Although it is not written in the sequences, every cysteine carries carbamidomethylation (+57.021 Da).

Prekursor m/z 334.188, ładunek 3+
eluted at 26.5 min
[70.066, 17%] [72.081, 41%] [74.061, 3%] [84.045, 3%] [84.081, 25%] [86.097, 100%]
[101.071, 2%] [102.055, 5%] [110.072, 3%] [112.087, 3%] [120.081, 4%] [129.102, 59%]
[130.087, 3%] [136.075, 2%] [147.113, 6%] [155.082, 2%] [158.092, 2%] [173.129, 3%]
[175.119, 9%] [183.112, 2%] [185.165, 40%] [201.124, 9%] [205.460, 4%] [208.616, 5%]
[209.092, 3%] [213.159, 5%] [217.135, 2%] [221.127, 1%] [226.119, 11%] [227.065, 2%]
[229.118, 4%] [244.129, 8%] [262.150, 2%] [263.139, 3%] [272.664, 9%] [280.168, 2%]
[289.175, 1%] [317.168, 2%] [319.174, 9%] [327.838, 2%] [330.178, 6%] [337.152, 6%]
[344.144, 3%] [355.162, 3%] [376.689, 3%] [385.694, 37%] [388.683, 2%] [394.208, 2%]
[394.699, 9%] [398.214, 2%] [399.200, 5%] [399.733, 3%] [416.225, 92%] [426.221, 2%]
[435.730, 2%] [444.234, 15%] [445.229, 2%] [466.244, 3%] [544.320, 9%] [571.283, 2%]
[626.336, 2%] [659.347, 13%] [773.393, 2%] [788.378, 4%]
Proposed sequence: LVEDKPGSR (confidence 0.99)
Mods: none
Molecular formula: C42H73N13O15
Calculated mass: 999.5349 Da
Share of listed intensity explained: 76%
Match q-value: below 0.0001
Taxon: Homo sapiens
Precursor neutral mass: 999.542 Da
Residues whose order the peaks leave open: none
Matched peaks: [(70.066, "imm. P"), (72.081, "imm. V"), (84.045, "imm. E-H2O"), (84.081, "imm. K-NH3"), (86.097, "imm. L/I"), (102.055, "imm. E"), (112.087, "imm. R-NH3"), (155.082, "int(PG)"), (158.092, "y1-NH3"), (175.119, "y1"), (185.165, "a2"), (201.124, "int(VE-CO)"), (208.616, "y4^2"), (213.159, "b2"), (229.118, "int(VE)"), (244.129, "int(DK)"), (262.150, "y2"), (272.664, "y5^2"), (319.174, "y3"), (330.178, "y6^2"), (344.144, "int(VED)"), (385.694, "y7-H2O^2"), (394.699, "y7^2"), (398.214, "y4-H2O"), (399.200, "y4-NH3"), (416.225, "y4"), (444.234, "y8^2"), (544.320, "y5"), (659.347, "y6")]

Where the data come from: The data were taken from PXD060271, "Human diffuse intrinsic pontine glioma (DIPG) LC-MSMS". Sample: Homo sapiens. Proteins were cut into peptides with trypsin. MS2 spectra: HCD, acquired on Q Exactive HF.